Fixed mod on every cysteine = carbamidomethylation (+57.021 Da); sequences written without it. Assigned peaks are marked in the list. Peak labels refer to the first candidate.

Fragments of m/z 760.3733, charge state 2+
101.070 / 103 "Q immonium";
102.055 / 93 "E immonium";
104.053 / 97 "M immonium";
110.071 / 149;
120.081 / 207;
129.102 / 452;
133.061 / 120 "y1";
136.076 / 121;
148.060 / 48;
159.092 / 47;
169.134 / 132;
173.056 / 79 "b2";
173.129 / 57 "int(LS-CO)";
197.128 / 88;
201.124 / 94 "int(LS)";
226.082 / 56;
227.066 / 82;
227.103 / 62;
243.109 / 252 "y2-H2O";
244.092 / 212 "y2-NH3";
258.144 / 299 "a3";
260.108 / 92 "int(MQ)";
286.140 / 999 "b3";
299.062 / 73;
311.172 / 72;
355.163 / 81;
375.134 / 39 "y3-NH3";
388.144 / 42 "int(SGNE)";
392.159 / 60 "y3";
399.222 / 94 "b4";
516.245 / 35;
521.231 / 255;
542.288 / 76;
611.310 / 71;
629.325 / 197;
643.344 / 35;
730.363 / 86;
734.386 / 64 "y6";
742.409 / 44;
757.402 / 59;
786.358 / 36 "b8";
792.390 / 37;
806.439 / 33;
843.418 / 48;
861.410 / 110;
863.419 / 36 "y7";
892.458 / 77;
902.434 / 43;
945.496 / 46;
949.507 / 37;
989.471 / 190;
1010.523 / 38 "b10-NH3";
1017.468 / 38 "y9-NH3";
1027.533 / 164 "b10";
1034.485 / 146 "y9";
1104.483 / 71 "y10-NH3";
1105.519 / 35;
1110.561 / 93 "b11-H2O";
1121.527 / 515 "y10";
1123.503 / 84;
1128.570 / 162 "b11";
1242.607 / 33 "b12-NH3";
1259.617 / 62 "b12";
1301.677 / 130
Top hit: DGLLSGNEKITMQN, confident, 99%
Precursor mass error: -1.8 ppm; Bonds covered: 10 of 13; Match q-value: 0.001; Protein's organism: Mus musculus; Residues whose order the peaks leave open: D1-G2, G6-N7, K9-I10

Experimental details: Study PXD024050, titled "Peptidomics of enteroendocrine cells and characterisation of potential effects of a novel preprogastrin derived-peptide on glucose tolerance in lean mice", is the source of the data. Biological source: Mus musculus. Peptidomics of mouse enteroendocrine cells (FACS-purified NeuroD1/YFP-positive cells), gastrointestinal tissue and primary intestinal culture supernatants to identify novel gut-derived peptides. Designs include regional comparison along the gut, basal versus forskolin/IBMX/glucose-stimulated secretion, and lean versus high fat diet-fed mice. Selected candidate peptides were then tested in vivo for effects on glucose tolerance. These peptides were analyzed without prior protease digestion. MS instrument: Q Exactive.